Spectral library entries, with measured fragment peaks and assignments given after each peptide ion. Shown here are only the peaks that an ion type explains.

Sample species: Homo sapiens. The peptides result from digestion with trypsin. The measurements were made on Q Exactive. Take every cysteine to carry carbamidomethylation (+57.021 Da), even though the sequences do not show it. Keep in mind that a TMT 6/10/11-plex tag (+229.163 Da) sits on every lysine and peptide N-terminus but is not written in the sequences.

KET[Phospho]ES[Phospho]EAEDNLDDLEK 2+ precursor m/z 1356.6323
230.170(100) whole tag
359.247(6) y1-NH3
376.276(38) y1
487.309(6) y2-H2O
505.317(22) y2
559.433(20) a1
587.427(32) b1
618.401(33) y3
688.479(7) a2
716.473(17) b2
733.428(36) y4
799.507(34) b3-H3PO4
848.460(6) y5
928.548(11) b4-H3PO4
961.539(6) y6
1075.582(13) y7
1190.606(6) y8
Conf.: high, 99%

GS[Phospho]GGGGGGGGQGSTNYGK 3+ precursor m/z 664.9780
115.050(13) internal-GG
136.076(16) immonium Y
172.071(7) internal-GGG
186.087(14) internal-GQ
230.170(46) whole tag
287.191(12) b1
356.213(16) b2-H3PO4
376.275(29) y1
433.297(100) y2
470.256(8) b4-H3PO4
527.276(9) b5-H3PO4
568.232(11) b4
584.300(10) b6-H3PO4
596.360(50) y3
625.253(8) b5
641.320(15) b7-H3PO4
682.276(12) b6
693.376(14) y4-NH3
698.341(19) b8-H3PO4
710.403(23) y4
739.296(12) b7
755.363(18) b9-H3PO4
796.317(12) b8
811.452(10) y5
812.382(14) b10-H3PO4
853.338(12) b9
910.359(9) b10
940.440(9) b11-H3PO4
955.502(8) y7
Conf.: high, 99%

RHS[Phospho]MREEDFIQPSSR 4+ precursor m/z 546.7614
110.071(14) immonium H
112.087(7) immonium R-NH3
120.081(36) immonium F
158.092(14) y1-NH3
175.119(27) y1
223.621(7) y4++
230.170(13) whole tag
245.124(8) y2-NH3
262.150(7) y2
278.645(7) y5-H2O++
332.156(6) y3-NH3
349.182(18) y3
386.271(10) b1
428.223(8) y4-H2O
429.207(10) y4-NH3
446.235(78) y4
450.865(7) b8+++
556.283(7) y5-H2O
557.266(21) y5-NH3
569.292(8) b7-H3PO4++
574.293(14) y5
626.805(100) b8-H3PO4++
675.793(18) b8++
700.339(15) b9-H3PO4++
Conf.: high, 99%